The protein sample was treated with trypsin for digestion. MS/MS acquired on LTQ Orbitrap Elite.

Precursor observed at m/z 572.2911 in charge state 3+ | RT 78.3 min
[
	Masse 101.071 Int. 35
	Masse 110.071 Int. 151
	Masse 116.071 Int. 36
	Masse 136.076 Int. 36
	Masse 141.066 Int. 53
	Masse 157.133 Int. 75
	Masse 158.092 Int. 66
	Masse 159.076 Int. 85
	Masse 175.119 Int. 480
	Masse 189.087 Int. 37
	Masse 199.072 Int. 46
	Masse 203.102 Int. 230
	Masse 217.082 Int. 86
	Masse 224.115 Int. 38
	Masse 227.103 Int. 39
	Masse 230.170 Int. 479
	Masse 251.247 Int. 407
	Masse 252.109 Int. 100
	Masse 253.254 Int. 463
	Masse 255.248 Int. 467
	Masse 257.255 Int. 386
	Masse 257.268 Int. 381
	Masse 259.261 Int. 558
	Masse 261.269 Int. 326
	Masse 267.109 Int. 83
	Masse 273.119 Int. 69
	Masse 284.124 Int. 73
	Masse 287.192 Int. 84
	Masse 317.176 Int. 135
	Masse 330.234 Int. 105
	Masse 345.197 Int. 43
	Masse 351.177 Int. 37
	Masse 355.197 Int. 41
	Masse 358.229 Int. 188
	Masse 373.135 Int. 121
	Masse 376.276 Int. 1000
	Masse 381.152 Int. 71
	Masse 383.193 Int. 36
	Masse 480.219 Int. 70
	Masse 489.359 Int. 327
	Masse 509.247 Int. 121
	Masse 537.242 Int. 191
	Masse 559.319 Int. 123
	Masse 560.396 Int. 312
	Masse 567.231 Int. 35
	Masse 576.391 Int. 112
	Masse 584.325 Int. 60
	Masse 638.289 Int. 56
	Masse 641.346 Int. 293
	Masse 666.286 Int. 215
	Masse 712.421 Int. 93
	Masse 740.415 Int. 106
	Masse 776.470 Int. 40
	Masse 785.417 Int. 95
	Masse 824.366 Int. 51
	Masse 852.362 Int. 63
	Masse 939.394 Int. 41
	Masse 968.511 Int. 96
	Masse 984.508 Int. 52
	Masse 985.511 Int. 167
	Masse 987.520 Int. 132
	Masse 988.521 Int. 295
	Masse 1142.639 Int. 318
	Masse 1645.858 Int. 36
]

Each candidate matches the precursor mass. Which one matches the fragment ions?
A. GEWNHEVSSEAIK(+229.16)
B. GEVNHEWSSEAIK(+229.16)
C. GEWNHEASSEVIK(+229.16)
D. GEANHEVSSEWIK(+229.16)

Choice B (GEVNHEWSSEAIK(+229.16)). Matched b and y ions: 6 for A, 8 for B, 2 for C and 3 for D.

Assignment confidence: 99%
Fragment annotation: 376.276 = y1 | 489.359 = y2 | 560.396 = y3 | 776.470 = y5 | 537.242 = b5 | 666.286 = b6 | 852.362 = b7 | 939.394 = b8 | 159.076 = a2 | 509.247 = a5 | 638.289 = a6 | 824.366 = a7 | 351.177 = int(VNH) | 381.152 = int(NHE) | 480.219 = int(EVNH) | 567.231 = int(NHEW) | 110.071 = imm. H | 230.170 = tag ion